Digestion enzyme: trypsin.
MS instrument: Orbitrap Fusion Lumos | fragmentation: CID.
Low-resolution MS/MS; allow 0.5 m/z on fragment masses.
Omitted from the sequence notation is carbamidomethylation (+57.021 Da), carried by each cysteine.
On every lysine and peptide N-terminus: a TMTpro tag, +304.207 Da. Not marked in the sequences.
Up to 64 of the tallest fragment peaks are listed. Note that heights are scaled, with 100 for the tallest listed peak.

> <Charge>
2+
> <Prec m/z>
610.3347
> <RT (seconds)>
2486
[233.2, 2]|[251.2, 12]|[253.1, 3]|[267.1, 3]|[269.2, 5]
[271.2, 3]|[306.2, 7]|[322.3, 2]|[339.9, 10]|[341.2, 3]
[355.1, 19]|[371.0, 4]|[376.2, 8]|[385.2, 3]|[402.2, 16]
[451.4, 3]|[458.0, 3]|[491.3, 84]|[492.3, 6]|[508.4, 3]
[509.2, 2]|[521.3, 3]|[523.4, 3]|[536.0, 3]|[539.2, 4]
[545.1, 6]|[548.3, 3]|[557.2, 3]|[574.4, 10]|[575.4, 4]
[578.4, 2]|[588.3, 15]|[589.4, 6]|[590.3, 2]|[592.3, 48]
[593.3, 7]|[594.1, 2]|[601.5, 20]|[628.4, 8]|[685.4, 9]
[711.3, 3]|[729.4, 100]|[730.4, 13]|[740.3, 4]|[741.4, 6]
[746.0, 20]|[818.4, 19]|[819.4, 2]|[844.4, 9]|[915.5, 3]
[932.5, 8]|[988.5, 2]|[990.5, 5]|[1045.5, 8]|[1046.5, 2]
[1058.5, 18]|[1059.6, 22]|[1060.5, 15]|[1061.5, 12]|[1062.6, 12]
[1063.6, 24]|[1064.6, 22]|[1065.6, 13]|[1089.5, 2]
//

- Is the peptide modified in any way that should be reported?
  No, nothing to report.

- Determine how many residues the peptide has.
  8 residues.

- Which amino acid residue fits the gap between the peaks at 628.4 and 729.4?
  The residue mass of threonine (T) is 101.0, which matches the gap of 101.0.

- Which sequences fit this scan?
  ADTPENLR
Match confidence: firm, 99%

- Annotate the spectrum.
  271.2: y2-NH3
376.2: b1
385.2: y3-NH3
402.2: y3
491.3: b2
492.3: b2 13C
574.4: b3-H2O
575.4: b3-H2O 13C
592.3: b3
593.3: b3 13C
601.5: precursor-H2O(2+)
628.4: y5
711.3: y6-H2O
729.4: y6
730.4: y6 13C
818.4: b5
819.4: b5 13C
844.4: y7
915.5: b6-NH3
932.5: b6
1045.5: b7
1046.5: b7 13C

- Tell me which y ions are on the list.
  y3, y5, y6 and y7.

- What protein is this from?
  LIM and SH3 domain protein 1 (Lasp1, Q99MZ8), residues 66 to 73; number of other genes with the same peptide: 1.

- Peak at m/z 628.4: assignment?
  m/z 628.4: y5, the last 5 residues (PENLR), charge 1+.